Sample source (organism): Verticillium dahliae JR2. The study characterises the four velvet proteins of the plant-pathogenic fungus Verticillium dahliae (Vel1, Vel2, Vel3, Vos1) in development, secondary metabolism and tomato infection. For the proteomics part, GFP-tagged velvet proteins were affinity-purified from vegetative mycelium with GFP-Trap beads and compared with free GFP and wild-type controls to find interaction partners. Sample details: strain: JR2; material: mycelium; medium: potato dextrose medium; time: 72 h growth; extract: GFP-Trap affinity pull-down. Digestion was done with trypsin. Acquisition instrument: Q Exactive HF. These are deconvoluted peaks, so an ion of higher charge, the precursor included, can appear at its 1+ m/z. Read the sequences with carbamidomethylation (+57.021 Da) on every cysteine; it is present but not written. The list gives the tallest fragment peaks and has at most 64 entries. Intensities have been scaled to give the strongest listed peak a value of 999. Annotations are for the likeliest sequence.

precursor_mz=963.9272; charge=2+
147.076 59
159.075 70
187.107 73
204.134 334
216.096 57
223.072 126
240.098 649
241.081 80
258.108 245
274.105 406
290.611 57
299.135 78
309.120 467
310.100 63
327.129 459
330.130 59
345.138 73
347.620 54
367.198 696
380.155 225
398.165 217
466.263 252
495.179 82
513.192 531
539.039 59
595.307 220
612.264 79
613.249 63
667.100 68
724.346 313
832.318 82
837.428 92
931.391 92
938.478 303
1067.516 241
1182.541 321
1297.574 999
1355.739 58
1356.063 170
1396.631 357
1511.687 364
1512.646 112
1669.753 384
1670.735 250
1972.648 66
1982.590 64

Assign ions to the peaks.
159.075 -> int. SA, 187.107 -> y2-NH3, 204.134 -> y2, 216.096 -> int. QS, 240.098 -> b2-H2O, 241.081 -> b2-NH3, 258.108 -> b2, 327.129 -> b3-H2O, 330.130 -> int. DVD, 345.138 -> b3, 367.198 -> y3, 398.165 -> b4-H2O, 466.263 -> y4, 513.192 -> b5-H2O, 595.307 -> y5, 612.264 -> b6-H2O, 613.249 -> b6-NH3, 724.346 -> y6, 837.428 -> y7, 938.478 -> y8, 1067.516 -> y9, 1182.541 -> y10, 1297.574 -> y11, 1396.631 -> y12, 1511.687 -> y13, 1669.753 -> y15

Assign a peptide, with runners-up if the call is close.
EQSADVDDETLEEVYGK
Match confidence: very high, 99%

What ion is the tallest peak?
Peak at m/z 1297.574, assigned y11: the last 11 residues (DDETLEEVYGK), charge 1+.

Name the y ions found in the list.
y2, y3, y4, y5, y6, y7, y8, y9, y10, y11, y12, y13 and y15.